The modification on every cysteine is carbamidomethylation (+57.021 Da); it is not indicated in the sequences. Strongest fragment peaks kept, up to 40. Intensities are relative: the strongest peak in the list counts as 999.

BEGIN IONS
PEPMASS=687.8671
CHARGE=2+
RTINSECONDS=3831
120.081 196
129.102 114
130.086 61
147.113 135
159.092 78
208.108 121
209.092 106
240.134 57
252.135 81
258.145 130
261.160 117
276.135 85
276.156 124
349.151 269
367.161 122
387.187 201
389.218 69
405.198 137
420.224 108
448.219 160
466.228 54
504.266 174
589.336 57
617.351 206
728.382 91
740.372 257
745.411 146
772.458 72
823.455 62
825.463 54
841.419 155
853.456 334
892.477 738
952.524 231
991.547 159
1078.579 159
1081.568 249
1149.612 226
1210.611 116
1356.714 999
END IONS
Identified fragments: y1 (147.113) | y2 (276.156) | y3 (405.198) | y4 (504.266) | y5 (617.351) | y6 (745.411) | y7 (892.477) | y8 (991.547) | y9 (1078.579) | y10 (1149.612) | y1-H2O (129.102) | y1-NH3 (130.086) | y2-H2O (258.145) | y3-H2O (387.187) | y6-NH3 (728.382) | b2-H2O (208.108) | b2-NH3 (209.092) | b4-NH3 (367.161) | b5-NH3 (466.228) | b7-H2O (740.372) | b8-H2O (853.456) | b9-H2O (952.524) | b10-H2O (1081.568) | b11-H2O (1210.611) | int. FQ (276.135) | int. FQL (389.218) | immonium F (120.081)
First choice: QPASVFQLVEEK - 0.99
Modified residues: none
Elemental formula: C62H99N15O20
Error: +0.4 ppm
Explained intensity: 68%
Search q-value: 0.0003
Precursor neutral mass: 1373.720 Da

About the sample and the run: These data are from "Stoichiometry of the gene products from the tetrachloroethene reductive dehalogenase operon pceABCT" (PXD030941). The protease here was trypsin. Which instrument? Orbitrap Exploris 480.